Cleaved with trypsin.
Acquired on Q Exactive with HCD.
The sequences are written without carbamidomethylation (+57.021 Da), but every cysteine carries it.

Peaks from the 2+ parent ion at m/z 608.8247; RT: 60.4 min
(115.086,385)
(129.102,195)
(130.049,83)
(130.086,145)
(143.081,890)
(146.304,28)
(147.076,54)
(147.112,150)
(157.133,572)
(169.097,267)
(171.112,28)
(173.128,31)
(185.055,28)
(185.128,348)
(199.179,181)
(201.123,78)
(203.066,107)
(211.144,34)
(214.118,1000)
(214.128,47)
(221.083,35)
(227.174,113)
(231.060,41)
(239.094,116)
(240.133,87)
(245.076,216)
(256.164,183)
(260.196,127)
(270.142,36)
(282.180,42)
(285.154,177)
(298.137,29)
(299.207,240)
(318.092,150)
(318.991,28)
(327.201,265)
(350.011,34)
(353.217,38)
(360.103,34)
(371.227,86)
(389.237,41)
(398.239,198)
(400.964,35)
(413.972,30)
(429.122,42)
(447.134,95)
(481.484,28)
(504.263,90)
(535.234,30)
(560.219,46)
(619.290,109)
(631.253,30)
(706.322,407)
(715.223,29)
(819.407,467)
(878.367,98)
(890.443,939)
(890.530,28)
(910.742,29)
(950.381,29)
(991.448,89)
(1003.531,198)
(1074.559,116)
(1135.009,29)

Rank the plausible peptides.
AAAIALSDDELK (confidence 0.99)

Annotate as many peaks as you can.
a2 115.09
y1-H2O 129.10
y1-NH3 130.09
b2 143.08
y1 147.11
internal AI-CO 157.13
internal LS-CO 173.13
internal SD-H2O 185.06
internal AI 185.13
internal LS 201.12
internal SD 203.07
b3 214.12
internal DD 231.06
internal DE 245.08
internal AAI 256.16
y2 260.20
a4 299.21
internal SDD 318.09
b4 327.20
internal DDE 360.10
y3-H2O 371.23
y3 389.24
b5 398.24
internal SDDE 447.13
y4 504.26
y5 619.29
y6 706.32
y7 819.41
y8 890.44
y9 1003.53
y10 1074.56

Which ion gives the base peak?
The m/z 214.118 peak is b3, meaning the first 3 residues (AAA), charge 1+.

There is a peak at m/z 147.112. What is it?
The peak at m/z 147.112 is assigned to y1, which represents the last residue (K), charge 1+.

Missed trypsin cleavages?
No missed sites.

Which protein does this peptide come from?
Bm9285 (Bm9285, A0A1U7F3C2), residues 31 to 42 (not unique: other genes encoding it, 2).